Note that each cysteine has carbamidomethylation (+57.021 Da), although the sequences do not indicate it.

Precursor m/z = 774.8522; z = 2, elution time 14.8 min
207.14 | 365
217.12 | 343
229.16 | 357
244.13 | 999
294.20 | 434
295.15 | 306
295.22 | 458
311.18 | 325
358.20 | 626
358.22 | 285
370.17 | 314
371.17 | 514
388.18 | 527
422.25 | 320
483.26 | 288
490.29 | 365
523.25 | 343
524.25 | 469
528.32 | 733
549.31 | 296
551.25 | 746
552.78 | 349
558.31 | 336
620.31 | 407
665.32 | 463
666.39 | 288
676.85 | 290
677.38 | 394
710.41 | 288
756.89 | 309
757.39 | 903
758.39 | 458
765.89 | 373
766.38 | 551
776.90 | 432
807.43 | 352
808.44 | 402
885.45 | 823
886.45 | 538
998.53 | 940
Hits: {"NESGYLQNDAYFK": "99%"}
Molecular formula: C69H97N17O24 | Calculated monoisotopic mass: 1547.6892 Da | Intensity explained: 45% | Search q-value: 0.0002
Ion assignments:
207.14 | 365 <unknown>
217.12 | 343 <unknown>
229.16 | 357 <unknown>
244.13 | 999 <b2>
294.20 | 434 <y2>
295.15 | 306 <unknown>
295.22 | 458 <unknown>
311.18 | 325 <unknown>
358.20 | 626 <unknown>
358.22 | 285 <unknown>
370.17 | 314 <b4-18>
371.17 | 514 <b4-17>
388.18 | 527 <b4>
422.25 | 320 <unknown>
483.26 | 288 <unknown>
490.29 | 365 <unknown>
523.25 | 343 <unknown>
524.25 | 469 <unknown>
528.32 | 733 <y4>
549.31 | 296 <unknown>
551.25 | 746 <b5>
552.78 | 349 <unknown>
558.31 | 336 <unknown>
620.31 | 407 <unknown>
665.32 | 463 <unknown>
666.39 | 288 <unknown>
676.85 | 290 <unknown>
677.38 | 394 <unknown>
710.41 | 288 <unknown>
756.89 | 309 <unknown>
757.39 | 903 <y6>
758.39 | 458 <y6 13C>
765.89 | 373 <p-18^2+>
766.38 | 551 <unknown>
776.90 | 432 <unknown>
807.43 | 352 <unknown>
808.44 | 402 <unknown>
885.45 | 823 <y7>
886.45 | 538 <y7 13C>
998.53 | 940 <y8>

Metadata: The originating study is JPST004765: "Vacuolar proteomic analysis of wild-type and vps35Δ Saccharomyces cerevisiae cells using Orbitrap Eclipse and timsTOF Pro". Origin (species): Saccharomyces cerevisiae. The sample: strain: BY4741; material: isolated vacuoles; genotype: wild type; time: stationary phase. The digesting enzyme was trypsin. Fragments were measured at unit resolution, so match them within 0.5 m/z.